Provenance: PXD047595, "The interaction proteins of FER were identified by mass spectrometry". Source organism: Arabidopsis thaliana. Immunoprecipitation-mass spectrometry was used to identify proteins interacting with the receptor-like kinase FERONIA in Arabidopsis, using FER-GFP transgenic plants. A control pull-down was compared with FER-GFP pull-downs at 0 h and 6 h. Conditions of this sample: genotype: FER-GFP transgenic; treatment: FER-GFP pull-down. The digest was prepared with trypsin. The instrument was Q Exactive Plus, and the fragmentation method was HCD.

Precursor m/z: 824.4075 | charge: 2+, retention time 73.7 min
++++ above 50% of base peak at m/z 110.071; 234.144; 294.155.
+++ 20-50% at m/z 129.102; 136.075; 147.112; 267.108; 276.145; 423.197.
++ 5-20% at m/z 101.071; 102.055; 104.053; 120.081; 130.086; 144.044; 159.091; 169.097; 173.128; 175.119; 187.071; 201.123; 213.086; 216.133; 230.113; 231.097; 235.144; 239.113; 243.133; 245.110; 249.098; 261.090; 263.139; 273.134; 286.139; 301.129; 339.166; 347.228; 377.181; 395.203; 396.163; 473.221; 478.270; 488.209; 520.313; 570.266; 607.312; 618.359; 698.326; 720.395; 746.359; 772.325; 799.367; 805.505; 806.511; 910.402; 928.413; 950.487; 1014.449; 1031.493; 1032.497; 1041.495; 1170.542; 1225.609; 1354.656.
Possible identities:
- GVHEFQTEIEMLSK - near certain
Molecular formula: C72H114N18O24S
Precursor error: +1.8 ppm
Intensity explained: 79%
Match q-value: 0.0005
Measured neutral mass: 1646.800 Da
Cleavage: one end was not made by the enzyme
Residues whose order the peaks leave open: G1-V2
Peak annotations: 101.071 imm Q | 102.055 imm E | 104.053 imm M | 110.071 imm H | 120.081 imm F | 129.102 a2+ | 130.086 y1-NH3+ | 147.112 y1+ | 173.128 int LS-CO | 201.123 int LS | 213.086 int TE-H2O | 216.133 y2-H2O+ | 230.113 int QT | 231.097 int TE | 234.144 y2+ | 239.113 int HE-CO | 243.133 int EI | 249.098 int HE-H2O | 261.090 int EM | 267.108 int HE | 276.145 b3-H2O+ | 294.155 b3+ | 347.228 y3+ | 377.181 int FQT | 395.203 a4+ | 423.197 b4+ | 473.221 int TEIE | 478.270 y4+ | 570.266 b5+ | 607.312 y5+ | 698.326 b6+ | 720.395 y6+ | 746.359 y12++ | 799.367 b7+ | 910.402 b8-H2O+ | 928.413 b8+ | 950.487 y8+ | 1041.495 b9+ | 1170.542 b10+ | 1225.609 y10+ | 1354.656 y11+